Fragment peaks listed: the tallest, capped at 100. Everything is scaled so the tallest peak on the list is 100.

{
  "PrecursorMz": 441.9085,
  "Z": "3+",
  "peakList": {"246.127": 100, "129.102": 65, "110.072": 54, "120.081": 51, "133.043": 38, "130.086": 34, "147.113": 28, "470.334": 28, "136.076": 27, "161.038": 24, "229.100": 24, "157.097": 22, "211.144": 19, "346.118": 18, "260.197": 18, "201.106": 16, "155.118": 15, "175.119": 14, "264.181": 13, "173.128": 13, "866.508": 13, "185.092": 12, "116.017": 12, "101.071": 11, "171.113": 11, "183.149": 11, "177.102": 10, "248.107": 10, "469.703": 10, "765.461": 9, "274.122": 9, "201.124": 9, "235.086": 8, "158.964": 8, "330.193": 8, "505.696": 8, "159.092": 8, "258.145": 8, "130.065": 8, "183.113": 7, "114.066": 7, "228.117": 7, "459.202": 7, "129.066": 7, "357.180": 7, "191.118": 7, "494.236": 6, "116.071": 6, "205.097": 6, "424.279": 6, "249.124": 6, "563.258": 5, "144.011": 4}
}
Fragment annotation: 110.072 (H immonium), 129.102 (y1-H2O+), 130.086 (y1-NH3+), 133.043 (a1+), 147.113 (y1+), 246.127 (a2+), 260.197 (y2+), 274.122 (b2+), 470.334 (y4+), 494.236 (internal PTGTH), 765.461 (y7+), 866.508 (y8+)
Possible identities:
#1 C(cam)ISPTGTHPLLK | secure
Chemical formula: C58H98N16O17S; Calculated monoisotopic mass: 1322.7017 Da; Error: +1.5 ppm; Explained intensity: 45%; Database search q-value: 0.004; Protein's organism: Rattus norvegicus; Precursor neutral mass: 1322.704 Da

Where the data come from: The sample analysed here came from Rattus norvegicus. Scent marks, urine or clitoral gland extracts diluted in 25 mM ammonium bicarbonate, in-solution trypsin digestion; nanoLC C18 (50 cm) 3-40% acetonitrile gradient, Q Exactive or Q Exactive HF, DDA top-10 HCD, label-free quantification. Sample details: method: nanoLC-MS/MS, data-dependent acquisition, label-free. The proteins underwent trypsin digestion.